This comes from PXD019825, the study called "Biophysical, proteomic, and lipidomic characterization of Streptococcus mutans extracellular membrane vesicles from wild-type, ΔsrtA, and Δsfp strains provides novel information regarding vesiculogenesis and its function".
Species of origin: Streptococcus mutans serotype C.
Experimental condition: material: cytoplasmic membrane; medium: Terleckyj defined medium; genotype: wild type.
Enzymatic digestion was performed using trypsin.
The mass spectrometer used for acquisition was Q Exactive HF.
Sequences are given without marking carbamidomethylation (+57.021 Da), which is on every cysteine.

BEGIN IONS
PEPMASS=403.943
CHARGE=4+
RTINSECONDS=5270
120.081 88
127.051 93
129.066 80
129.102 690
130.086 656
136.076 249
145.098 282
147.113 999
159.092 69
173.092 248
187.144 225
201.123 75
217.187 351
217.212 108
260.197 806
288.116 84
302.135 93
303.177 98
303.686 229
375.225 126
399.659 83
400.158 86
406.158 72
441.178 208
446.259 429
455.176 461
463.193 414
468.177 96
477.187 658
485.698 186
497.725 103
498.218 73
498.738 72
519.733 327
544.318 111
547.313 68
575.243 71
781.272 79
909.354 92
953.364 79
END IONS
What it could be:
- QNNFEDETFLDIK [0.90]
Calculated mass: 1611.7417 Da | Intensity explained: 36% | Bond coverage: 3 of 12 | From protein: Uncharacterized protein (IGS65_000545, A0AAX1K3T2) | Location: 105-117 | Measured neutral mass: 1611.743 Da
Peaks accounted for:
  147.11 y1
  260.20 y2
  129.10 y1-H2O
  130.09 y1-NH3
  375.23 y3
  120.08 immonium F